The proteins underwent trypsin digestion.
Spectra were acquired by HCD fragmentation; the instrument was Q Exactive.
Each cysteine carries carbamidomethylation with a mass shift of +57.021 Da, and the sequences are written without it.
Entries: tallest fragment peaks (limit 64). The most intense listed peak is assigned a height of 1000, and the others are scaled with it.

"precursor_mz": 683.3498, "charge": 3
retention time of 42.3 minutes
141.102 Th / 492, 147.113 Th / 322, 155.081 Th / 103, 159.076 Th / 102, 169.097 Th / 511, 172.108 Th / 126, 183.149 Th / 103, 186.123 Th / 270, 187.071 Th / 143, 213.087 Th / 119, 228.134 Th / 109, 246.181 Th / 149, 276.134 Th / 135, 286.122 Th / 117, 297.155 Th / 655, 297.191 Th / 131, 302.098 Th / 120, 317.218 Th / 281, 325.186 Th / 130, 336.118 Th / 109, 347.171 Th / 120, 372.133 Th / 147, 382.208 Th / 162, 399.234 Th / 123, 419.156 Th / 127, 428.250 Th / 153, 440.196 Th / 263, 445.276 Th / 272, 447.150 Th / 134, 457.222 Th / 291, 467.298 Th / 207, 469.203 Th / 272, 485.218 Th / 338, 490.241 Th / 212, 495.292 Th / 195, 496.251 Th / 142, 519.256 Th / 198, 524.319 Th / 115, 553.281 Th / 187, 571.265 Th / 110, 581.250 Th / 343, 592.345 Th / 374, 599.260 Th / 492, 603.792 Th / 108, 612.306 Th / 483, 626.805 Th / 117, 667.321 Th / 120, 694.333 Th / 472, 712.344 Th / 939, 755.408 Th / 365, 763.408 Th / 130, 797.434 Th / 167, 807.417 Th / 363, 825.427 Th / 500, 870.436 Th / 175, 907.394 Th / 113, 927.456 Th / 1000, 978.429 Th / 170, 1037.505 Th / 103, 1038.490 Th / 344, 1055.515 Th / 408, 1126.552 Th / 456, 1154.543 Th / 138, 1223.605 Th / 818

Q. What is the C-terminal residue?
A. Lysine (K).

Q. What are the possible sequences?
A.
  CGPGLGGILPAQGDYFQAVK (99%)

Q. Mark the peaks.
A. y1 at 147.11, y2 at 246.18, y3 at 317.22, y4 at 445.28, y5 at 592.35, y6 at 755.41, y7 at 870.44, y8 at 927.46, y9 at 1055.52, y10 at 1126.55, y11 at 1223.61, y11²⁺ at 612.31, b4 at 372.13, b5 at 485.22, b7 at 599.26, b8 at 712.34, b9 at 825.43, y4-NH3 at 428.25, y9-H2O at 1037.51, y9-NH3 at 1038.49, y9-H2O²⁺ at 519.26, y11-NH3²⁺ at 603.79, b7-H2O at 581.25, b8-H2O at 694.33, b9-H2O at 807.42, a5 at 457.22, a7 at 571.27, a9 at 797.43, internal PA-CO at 141.10, internal GP at 155.08, internal PA at 169.10, internal GLG at 228.13, internal FQ at 276.13, internal PAQ at 297.16, internal GPGL at 325.19, internal GDY at 336.12, internal FQA at 347.17, internal PGLGG at 382.21, internal PAQGD at 469.20, internal PGLGGI at 495.29